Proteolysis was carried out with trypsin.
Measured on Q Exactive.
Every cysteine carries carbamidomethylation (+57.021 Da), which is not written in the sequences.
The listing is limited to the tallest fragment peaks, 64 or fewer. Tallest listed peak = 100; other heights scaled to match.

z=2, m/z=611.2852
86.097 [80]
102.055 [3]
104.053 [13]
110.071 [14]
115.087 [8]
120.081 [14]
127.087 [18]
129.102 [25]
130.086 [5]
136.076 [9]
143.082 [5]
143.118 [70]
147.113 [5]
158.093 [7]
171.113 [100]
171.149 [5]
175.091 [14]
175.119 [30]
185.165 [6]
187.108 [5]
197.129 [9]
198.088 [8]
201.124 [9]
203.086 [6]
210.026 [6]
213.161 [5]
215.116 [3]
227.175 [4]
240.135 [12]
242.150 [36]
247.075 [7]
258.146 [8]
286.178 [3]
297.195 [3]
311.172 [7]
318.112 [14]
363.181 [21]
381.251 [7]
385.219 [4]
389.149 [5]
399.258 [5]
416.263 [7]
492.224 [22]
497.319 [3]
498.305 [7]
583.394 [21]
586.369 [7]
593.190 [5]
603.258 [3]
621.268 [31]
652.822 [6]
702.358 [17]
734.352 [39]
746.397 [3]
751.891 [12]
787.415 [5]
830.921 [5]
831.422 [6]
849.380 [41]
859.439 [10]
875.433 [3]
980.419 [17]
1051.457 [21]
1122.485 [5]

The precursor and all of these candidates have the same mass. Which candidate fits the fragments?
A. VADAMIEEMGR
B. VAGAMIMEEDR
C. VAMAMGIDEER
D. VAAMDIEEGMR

Candidate D: VAAMDIEEGMR.

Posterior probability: 0.99
Fragment matches: y1 (175.119), y3 (363.181), y4 (492.224), y5 (621.268), y6 (734.352), y7 (849.380), y8 (980.419), y9 (1051.457), y10 (1122.485), b2 (171.113), b3 (242.150), y1-NH3 (158.093), y5-H2O (603.258), a2 (143.118), internal AA-CO (115.087), internal AA (143.082), internal AM-CO (175.091), internal AM (203.086), internal MD (247.075), internal AMD (318.112), internal AAMD (389.149), immonium L/I (86.097), immonium E (102.055), immonium M (104.053)
Looks chimeric with: LGSAVVTRGDECGLALGR (3+), giving b3 (258.146), y4 (416.263), y6 (586.369), y7 (746.397)